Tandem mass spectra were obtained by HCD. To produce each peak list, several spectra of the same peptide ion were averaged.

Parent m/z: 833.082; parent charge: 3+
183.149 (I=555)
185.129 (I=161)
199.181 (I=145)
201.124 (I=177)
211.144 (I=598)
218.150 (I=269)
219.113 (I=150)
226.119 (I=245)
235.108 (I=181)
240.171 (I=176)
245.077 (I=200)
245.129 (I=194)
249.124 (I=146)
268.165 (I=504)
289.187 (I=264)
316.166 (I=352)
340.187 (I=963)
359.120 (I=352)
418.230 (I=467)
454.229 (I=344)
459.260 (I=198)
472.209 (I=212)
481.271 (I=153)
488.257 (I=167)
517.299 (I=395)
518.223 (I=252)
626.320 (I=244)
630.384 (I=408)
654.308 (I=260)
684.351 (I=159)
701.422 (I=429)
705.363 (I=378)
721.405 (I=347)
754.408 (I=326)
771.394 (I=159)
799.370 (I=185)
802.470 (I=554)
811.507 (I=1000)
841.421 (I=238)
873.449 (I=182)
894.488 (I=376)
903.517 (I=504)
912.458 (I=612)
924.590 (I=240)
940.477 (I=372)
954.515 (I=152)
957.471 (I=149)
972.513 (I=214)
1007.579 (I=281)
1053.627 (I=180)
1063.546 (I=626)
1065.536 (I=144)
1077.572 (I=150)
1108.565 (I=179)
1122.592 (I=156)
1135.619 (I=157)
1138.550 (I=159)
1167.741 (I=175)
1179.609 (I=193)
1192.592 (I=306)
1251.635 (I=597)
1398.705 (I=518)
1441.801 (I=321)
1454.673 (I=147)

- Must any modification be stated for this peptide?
  Yes. To be listed: carbamidomethylation on C14.

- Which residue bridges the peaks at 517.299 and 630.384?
  They sit 113.085 apart, and that matches leucine or isoleucine (L/I) (residue mass 113.084).

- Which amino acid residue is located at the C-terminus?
  Lysine, K.

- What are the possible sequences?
  FAPLEFPAVADFEC[+57.0215]TTALVEAAK 99%

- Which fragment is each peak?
  201.124: y2-NH3, 218.150: y2, 219.113: b2, 268.165: int. PAV, 289.187: y3, 316.166: b3, 340.187: int. PLE, 418.230: y4, 454.229: int. PAVAD, 517.299: y5, 630.384: y6, 701.422: y7, 705.363: b6, 802.470: y8, 873.449: b8, 903.517: y9, 954.515: b9-H2O, 972.513: b9, 1063.546: y10, 1192.592: y11, 1454.673: y13

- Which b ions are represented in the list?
  b2, b3, b6, b8 and b9.

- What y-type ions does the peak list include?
  y2, y3, y4, y5, y6, y7, y8, y9, y10, y11 and y13.